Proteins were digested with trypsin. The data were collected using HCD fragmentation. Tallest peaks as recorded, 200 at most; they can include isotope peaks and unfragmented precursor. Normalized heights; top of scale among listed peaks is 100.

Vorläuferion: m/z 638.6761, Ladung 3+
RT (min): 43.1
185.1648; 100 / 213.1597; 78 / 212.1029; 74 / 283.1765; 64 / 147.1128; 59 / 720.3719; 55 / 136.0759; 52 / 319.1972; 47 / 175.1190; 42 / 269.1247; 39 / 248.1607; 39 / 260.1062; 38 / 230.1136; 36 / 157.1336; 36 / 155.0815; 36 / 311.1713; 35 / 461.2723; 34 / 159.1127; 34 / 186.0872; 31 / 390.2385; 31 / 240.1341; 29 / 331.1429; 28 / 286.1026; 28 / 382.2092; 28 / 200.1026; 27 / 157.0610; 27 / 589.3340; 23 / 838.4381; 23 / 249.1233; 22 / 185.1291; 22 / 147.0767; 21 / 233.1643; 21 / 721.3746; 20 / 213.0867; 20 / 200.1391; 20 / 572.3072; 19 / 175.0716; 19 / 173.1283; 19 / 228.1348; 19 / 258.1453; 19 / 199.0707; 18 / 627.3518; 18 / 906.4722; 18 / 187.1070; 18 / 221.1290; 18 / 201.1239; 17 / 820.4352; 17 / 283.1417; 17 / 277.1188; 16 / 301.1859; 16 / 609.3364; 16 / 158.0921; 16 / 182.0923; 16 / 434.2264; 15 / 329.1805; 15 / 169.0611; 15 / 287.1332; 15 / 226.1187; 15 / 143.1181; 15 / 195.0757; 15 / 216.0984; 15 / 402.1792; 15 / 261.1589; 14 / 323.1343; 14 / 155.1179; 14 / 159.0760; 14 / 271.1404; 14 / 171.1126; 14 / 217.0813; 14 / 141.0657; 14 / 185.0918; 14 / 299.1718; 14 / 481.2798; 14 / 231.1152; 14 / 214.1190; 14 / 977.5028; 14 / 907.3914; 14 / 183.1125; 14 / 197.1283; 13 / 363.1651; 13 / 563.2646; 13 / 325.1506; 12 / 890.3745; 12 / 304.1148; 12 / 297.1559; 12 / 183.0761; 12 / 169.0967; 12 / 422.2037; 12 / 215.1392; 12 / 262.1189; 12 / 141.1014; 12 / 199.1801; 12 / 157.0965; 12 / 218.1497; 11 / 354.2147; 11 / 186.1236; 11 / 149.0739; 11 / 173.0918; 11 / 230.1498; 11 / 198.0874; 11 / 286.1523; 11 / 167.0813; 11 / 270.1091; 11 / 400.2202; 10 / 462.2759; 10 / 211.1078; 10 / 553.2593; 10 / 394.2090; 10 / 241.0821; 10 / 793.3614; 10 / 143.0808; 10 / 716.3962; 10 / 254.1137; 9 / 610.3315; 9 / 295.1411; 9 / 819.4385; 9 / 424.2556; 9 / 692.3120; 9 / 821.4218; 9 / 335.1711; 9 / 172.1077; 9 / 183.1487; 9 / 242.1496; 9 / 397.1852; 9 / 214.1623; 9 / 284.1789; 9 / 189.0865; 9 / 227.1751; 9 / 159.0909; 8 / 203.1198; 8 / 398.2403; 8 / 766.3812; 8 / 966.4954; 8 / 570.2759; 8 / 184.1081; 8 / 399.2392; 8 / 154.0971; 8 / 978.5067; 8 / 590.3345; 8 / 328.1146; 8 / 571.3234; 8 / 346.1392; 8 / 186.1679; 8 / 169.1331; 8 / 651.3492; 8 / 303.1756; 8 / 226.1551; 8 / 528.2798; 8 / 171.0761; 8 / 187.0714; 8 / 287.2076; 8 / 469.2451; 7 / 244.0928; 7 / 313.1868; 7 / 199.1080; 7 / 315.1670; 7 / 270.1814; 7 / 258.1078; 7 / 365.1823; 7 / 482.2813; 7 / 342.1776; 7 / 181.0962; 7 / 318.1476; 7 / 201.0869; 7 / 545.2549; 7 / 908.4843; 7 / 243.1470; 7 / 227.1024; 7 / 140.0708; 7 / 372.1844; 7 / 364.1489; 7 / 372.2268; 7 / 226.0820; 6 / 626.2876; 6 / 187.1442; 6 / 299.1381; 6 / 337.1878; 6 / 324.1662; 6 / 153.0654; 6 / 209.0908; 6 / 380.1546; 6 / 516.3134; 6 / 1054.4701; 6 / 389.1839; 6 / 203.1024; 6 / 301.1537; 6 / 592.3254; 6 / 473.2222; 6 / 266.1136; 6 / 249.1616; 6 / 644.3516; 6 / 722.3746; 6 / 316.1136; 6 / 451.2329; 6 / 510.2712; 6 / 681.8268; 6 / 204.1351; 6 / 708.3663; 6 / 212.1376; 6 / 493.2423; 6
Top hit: VLGQTQPGGVASVMQAAATK (confidence 99%)
Modified residues: none; Molecular formula: C81H140N24O27S; Calculated monoisotopic mass: 1913.0040 Da; Precursor error: +1.3 ppm; Share of listed intensity explained: 39%; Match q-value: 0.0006; Neutral mass: 1913.006 Da; Residues the ladder does not order: V1-L2, P7-G9
Peak annotations: 147.1128 (y1), 185.1648 (a2), 186.1679 (a2 isotope), 187.1070 (y4-NH3^2), 212.1029 (int(PGG)), 213.1597 (b2), 214.1190 (int(GGV)), 214.1623 (b2 isotope), 228.1348 (int(GVA)), 230.1498 (y2-H2O), 240.1341 (int(VAS-H2O)), 248.1607 (y2), 249.1616 (y2 isotope), 258.1453 (int(VAS)), 269.1247 (int(GQT-H2O)), 270.1814 (b3), 271.1404 (int(QAA)), 283.1417 (int(QPG)), 287.1332 (int(GQT)), 299.1718 (int(LGQ)), 301.1859 (y3-H2O), 311.1713 (int(PGGV)), 315.1670 (int(GVAS)), 318.1476 (int(SVM)), 319.1972 (y3), 331.1429 (int(MQA)), 342.1776 (int(QAAA)), 372.2268 (y4-H2O), 382.2092 (int(PGGVA)), 389.1839 (int(ASVM)), 390.2385 (y4), 398.2403 (b4), 400.2202 (int(LGQT)), 402.1792 (int(MQAA)), 461.2723 (y5), 462.2759 (y5 isotope), 481.2798 (b5-H2O), 482.2813 (b5-H2O isotope), 571.3234 (y6-H2O), 572.3072 (y6-NH3), 589.3340 (y6), 590.3345 (y6 isotope), 609.3364 (b6-H2O), 627.3518 (b6), 708.3663 (y15^2), 720.3719 (y7), 721.3746 (y7 isotope), 722.3746 (y7 2nd isotope), 819.4385 (y8), 820.4352 (b9-H2O), 821.4218 (b9-NH3), 838.4381 (b9), 906.4722 (y9), 977.5028 (y10), 978.5067 (y10 isotope)